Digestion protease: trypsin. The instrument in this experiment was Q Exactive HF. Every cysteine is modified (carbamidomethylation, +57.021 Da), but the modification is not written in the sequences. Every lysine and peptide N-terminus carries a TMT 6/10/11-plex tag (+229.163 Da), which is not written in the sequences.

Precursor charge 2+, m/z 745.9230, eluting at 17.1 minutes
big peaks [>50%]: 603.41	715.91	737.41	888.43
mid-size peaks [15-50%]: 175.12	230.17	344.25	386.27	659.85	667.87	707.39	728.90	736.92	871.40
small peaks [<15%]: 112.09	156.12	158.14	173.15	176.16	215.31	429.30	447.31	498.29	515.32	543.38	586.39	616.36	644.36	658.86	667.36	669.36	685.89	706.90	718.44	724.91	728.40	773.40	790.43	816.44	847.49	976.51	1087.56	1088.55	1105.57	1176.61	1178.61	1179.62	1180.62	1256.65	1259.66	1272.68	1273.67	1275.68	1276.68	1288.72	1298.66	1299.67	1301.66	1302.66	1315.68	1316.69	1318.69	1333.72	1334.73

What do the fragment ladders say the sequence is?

Neutral mass 1489.831 Da (precursor m/z 745.9230, 2+).

y ions read from the C-terminal end; the starting point is water plus a proton (19.018):
y1 175.12: +156.10 = R
y3 603.41: +428.29 = maybe A + K(+229.16); order not shown
y4 718.44: +115.03 = D
y5 847.49: +129.05 = E
y7 1105.57: +258.08 = perhaps E + E
From the last y ion to the whole peptide (MH+): 385.27 = R with the terminal +229.16

The b-ion series, read from the N-terminus, with a start of 1.007 (one proton):
b1 386.27: +385.26 = R with the terminal +229.16
b2 515.32: +129.05 = E
b3 644.36: +129.04 = E
b4 773.40: +129.04 = E
b5 888.43: +115.03 = D
Delta mass, final b ion to full peptide (MH+ minus water): 584.40 = a gap of unknown composition

So far the sequence reads REEED<428.29>R, with masses in place of the unread parts.

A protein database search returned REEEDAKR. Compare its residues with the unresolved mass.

428.29 = AK[+229.1629] (calculated 428.295)
The peptide's calculated mass is 1489.825 Da.

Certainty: 99%
Fragment matches: precursor-NH3(2+) 737.41 | y3 603.41 | b5 888.43 | y1 175.12 | cleaved tag 230.17 | precursor-H2O(2+) 736.92 | b5-NH3 871.40 | b1 386.27 | b7(2+) 658.86 | b4 773.40 | y7 1105.57 | y3-NH3 586.39 | y4 718.44 | b3 644.36 | y5 847.49 | y7-NH3 1088.55 | b2 515.32 | imm R-NH3 112.09 | a3 616.36 | y7-H2O 1087.56 | b2-NH3 498.29 | int. AK 429.30